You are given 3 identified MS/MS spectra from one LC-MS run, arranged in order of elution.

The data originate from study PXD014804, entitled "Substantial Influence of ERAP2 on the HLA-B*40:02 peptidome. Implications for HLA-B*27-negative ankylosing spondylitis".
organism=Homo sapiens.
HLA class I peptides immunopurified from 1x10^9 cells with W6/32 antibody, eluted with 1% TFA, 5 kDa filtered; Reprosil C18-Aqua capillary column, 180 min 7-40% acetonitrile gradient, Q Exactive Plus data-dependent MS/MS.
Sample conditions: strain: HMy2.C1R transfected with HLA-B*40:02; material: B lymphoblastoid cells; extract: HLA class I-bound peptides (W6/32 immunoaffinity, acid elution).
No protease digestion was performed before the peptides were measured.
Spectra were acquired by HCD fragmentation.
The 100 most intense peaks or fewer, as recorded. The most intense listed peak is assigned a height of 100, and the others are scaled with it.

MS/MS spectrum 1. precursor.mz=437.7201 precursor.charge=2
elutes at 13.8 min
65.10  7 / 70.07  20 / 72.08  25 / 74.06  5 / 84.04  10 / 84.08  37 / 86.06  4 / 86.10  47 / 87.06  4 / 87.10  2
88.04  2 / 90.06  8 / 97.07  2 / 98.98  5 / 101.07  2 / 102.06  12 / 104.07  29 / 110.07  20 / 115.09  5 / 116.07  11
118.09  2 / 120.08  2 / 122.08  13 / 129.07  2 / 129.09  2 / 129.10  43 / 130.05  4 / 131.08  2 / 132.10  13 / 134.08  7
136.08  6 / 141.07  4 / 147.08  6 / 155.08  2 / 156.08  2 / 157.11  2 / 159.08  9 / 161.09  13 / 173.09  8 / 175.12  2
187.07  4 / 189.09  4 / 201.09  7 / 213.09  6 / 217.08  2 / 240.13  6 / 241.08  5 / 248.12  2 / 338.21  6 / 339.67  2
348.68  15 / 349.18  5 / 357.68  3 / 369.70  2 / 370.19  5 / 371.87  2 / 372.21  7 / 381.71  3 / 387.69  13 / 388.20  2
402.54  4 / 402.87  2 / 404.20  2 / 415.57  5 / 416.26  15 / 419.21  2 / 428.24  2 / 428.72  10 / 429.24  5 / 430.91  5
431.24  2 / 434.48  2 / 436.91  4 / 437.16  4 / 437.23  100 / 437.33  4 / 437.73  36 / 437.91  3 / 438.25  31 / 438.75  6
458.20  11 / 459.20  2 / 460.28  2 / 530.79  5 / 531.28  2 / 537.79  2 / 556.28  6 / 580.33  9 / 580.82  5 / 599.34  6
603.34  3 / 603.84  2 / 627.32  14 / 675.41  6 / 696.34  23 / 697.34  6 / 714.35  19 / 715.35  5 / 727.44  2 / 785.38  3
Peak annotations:
  72.08 Imm-V
  84.04 Imm-E-H2O
  90.06 y1
  102.06 Imm-E
  161.09 y2
  248.12 y3
  348.68 b8-H2O^2
  349.18 b8-H2O^2 iso1
  357.68 b8^2
  428.72 p-H2O^2
  556.28 b6
  627.32 b7
  696.34 b8-H2O
  697.34 b8-H2O iso1
  714.35 b8
  785.38 b9
Call: REVGGGASAA - 85%; or EARAQASAA - 5%
PTMs: none; Calculated monoisotopic mass: 873.4304 Da; Mass error: -5.5 ppm; Bond coverage: 4 of 9; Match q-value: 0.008; Source protein: Dual specificity protein phosphatase 10 (DUSP10, Q9Y6W6); Neutral mass: 873.426 Da; Residues the ladder does not order: R1-G6

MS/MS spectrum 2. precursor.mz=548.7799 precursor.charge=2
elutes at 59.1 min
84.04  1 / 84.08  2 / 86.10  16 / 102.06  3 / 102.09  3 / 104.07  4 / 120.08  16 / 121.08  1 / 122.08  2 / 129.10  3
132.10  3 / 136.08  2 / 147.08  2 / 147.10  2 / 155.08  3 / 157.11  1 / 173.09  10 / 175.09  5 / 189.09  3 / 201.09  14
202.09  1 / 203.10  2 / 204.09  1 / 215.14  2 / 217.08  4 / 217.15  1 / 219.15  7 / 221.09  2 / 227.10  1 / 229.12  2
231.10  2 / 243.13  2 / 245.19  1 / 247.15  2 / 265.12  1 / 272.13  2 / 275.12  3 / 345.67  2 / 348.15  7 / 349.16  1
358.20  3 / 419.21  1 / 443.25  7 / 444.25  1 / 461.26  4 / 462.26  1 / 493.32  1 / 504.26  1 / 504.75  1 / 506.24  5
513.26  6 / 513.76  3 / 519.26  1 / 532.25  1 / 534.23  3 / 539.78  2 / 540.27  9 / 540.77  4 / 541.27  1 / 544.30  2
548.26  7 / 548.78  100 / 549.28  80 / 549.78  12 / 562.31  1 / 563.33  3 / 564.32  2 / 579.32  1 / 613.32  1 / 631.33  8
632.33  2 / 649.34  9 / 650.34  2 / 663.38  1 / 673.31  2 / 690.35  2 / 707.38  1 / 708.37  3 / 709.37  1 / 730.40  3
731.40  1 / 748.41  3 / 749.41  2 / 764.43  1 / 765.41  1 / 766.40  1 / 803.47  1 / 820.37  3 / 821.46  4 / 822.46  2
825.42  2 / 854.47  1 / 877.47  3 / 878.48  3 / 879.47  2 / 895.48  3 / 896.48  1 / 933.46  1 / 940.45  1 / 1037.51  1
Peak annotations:
  86.10 Imm-L/I
  120.08 Imm-F
  121.08 Imm-F iso1
  147.08 y2
  272.13 b2
  345.67 b5^2
  419.21 b3
  504.26 b8^2
  506.24 a4
  534.23 b4
  540.27 p-NH3^2
  540.77 p-NH3^2 iso1
  541.27 p-NH3^2 iso2
  548.78 p^2
  549.28 p^2 iso1
  549.78 p^2 iso2
  563.33 y5
  673.31 b5-NH3
  820.37 b6-NH3
  825.42 y7
  933.46 b7-NH3
  940.45 y8
Call: RDFDRFIGA - 99%
PTMs: none; Calculated monoisotopic mass: 1095.5461 Da; Mass error: -0.8 ppm; Bond coverage: 7 of 8; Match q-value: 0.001; Source protein: Ribonuclease H2 subunit C (RNASEH2C, Q8TDP1); Neutral mass: 1095.545 Da; Residues the ladder does not order: F6-I7

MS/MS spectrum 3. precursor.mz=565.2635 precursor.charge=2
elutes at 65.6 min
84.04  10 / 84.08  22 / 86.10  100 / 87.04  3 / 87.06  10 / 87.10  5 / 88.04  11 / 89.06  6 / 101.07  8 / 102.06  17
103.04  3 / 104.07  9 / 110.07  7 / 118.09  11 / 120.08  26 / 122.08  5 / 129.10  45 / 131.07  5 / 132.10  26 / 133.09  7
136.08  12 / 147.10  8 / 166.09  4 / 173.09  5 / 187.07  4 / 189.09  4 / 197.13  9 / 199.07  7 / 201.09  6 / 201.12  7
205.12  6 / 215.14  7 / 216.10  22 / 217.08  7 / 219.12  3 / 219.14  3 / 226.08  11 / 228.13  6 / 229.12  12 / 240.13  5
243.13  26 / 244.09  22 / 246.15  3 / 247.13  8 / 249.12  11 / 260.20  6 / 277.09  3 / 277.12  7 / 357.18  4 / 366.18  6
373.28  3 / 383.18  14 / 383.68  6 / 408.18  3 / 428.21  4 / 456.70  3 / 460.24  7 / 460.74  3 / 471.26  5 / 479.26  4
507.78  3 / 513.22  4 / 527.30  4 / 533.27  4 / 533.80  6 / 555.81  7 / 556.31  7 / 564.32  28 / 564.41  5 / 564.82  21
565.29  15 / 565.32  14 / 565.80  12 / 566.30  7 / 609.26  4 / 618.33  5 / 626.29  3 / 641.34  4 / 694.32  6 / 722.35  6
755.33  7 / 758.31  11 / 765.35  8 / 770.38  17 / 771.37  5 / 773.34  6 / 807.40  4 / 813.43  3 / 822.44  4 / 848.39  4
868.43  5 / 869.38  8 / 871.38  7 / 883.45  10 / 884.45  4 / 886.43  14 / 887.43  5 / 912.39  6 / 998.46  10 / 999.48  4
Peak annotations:
  84.04 Imm-E-H2O
  86.10 Imm-L/I
  87.06 a1
  87.10 Imm-L/I iso1
  88.04 Imm-D
  102.06 Imm-E
  110.07 Imm-H
  132.10 y1
  216.10 a2
  226.08 b2-H2O
  243.13 y2-H2O
  244.09 b2
  357.18 b3
  366.18 internal LDH
  408.18 y3
  479.26 internal LDHI
  513.22 internal DHIM[Oxidation]
  609.26 b5
  722.35 b6
  755.33 y6-H2O
  773.34 y6
  822.44 y7-CH4SO
  868.43 y7-H2O
  869.38 b7
  886.43 y7
  887.43 y7 iso1
Call: NELDHIM[Oxidation]EI - 99%
PTMs: oxidation on M7; Calculated monoisotopic mass: 1128.5121 Da; Mass error: +0.3 ppm; Bond coverage: 6 of 8; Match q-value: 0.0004; Source protein: SERTA domain-containing protein 3 (SERTAD3, Q9UJW9); Neutral mass: 1128.512 Da; Residues the ladder does not order: N1-E2, D4-H5